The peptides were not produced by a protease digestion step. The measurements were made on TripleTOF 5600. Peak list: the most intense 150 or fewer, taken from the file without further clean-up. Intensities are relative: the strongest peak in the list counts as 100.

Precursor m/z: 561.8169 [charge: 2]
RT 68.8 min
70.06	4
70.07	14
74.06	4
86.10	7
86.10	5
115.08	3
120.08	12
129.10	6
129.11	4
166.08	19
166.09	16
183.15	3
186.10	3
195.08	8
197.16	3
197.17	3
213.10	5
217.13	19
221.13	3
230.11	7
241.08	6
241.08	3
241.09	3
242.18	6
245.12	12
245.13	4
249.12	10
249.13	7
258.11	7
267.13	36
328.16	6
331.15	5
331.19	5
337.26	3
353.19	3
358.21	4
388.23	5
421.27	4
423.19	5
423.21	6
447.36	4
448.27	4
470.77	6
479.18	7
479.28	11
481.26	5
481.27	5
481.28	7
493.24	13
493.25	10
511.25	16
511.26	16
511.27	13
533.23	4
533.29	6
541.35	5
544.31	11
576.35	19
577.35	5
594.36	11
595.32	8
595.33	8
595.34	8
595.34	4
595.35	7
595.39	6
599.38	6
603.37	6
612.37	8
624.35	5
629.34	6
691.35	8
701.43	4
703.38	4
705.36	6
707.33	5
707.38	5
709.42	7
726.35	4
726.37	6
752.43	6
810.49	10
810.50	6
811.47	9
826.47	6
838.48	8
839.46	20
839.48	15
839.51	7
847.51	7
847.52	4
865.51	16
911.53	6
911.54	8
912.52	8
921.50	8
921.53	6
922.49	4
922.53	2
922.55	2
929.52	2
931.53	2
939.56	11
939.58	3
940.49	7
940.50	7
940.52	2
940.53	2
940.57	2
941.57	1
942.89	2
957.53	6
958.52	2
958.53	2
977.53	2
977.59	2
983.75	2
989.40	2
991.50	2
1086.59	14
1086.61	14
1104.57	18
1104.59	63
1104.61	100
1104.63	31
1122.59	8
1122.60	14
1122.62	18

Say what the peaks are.
166.08 -> y1, 267.13 -> y2, 511.26 -> y4, 624.35 -> y5, 752.43 -> y6, 865.51 -> y7, 258.11 -> b2, 612.37 -> b5, 709.42 -> b6, 957.53 -> b8, 479.28 -> b8(2+), 249.12 -> y2-H2O, 493.24 -> y4-H2O, 847.51 -> y7-H2O, 977.53 -> y8-NH3, 241.08 -> b2-NH3, 481.28 -> b4-H2O, 594.36 -> b5-H2O, 595.34 -> b5-NH3, 838.48 -> b7-H2O, 839.46 -> b7-NH3, 940.50 -> b8-NH3, 470.77 -> b8-NH3(2+), 230.11 -> a2, 1122.62 -> prec, 358.21 -> internal-LPF, 70.06 -> imm(P), 86.10 -> imm(L/I), 120.08 -> imm(F), 958.53 -> b8 iso1

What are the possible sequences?
QELKLPFTF
Est. probability: 0.99
Next best: none close

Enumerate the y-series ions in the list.
y1, y2, y4, y5, y6 and y7.

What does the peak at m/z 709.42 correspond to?
mz=709.42; ion=b6; description=the first 6 residues (QELKLP), charge 1+

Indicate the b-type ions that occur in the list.
b2, b5, b6 and b8.

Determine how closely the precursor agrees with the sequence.
That is an error of +6.4 ppm, since the calculated m/z is 561.8133.